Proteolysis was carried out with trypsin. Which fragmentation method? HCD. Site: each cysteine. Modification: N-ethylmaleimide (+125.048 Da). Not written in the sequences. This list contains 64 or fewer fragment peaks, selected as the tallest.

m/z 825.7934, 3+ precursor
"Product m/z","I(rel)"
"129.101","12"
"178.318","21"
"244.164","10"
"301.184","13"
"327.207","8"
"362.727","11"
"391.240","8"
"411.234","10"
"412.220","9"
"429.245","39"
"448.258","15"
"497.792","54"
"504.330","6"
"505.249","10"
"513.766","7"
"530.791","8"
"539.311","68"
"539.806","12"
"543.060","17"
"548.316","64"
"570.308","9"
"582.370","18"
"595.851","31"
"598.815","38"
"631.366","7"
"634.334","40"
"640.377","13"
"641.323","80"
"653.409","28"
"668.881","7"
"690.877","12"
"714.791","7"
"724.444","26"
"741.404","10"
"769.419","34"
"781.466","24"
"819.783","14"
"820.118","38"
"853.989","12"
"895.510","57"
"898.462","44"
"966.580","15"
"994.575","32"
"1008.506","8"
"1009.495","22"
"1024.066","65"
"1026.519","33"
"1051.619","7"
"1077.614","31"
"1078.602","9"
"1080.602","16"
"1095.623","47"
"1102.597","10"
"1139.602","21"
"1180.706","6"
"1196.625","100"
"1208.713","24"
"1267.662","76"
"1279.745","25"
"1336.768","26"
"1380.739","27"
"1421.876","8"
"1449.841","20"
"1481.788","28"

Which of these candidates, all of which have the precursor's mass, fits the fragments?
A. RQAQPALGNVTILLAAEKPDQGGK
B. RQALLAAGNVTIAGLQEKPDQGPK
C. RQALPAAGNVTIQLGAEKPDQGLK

B fits best.

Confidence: secure, 99%
Ion assignments: 1196.63 y11 | 641.32 y6 | 1267.66 y12 | 539.31 b11-18(2+) | 1024.07 b20(2+) | 548.32 b11(2+) | 895.51 b9 | 497.79 b10(2+) | 1095.62 b11 | 898.46 y8 | 634.33 y12(2+) | 429.25 y4 | 598.82 y11(2+) | 820.12 parent-17(3+) | 769.42 y7 | 1026.52 y9 | 994.58 b10 | 595.85 b12-18(2+) | 1077.61 b11-18 | 653.41 b6 | 1481.79 y14 | 1380.74 y13 | 724.44 b7 | 1336.77 b14 | 1279.75 b13 | 1208.71 b12 | 781.47 b8 | 1009.50 y9-17 | 1139.60 y10 | 1449.84 b15 | 582.37 b5 | 966.58 a10 | 448.26 b9(2+) | 819.78 parent-18(3+) | 640.38 b13(2+) | 301.18 y3 | 539.81 b11-17(2+) | 690.88 y13(2+) | 129.10 y1-18 | 362.73 b7(2+) | 411.23 y4-18 | 244.16 y2 | 741.40 y14(2+) | 505.25 y9-17(2+) | 570.31 y10(2+) | 412.22 y4-17 | 1078.60 b11-17 | 391.24 b8(2+) | 1008.51 y9-18 | 327.21 b6(2+) | 513.77 y9(2+) | 668.88 b14(2+) | 631.37 b13-18(2+) | 1180.71 a12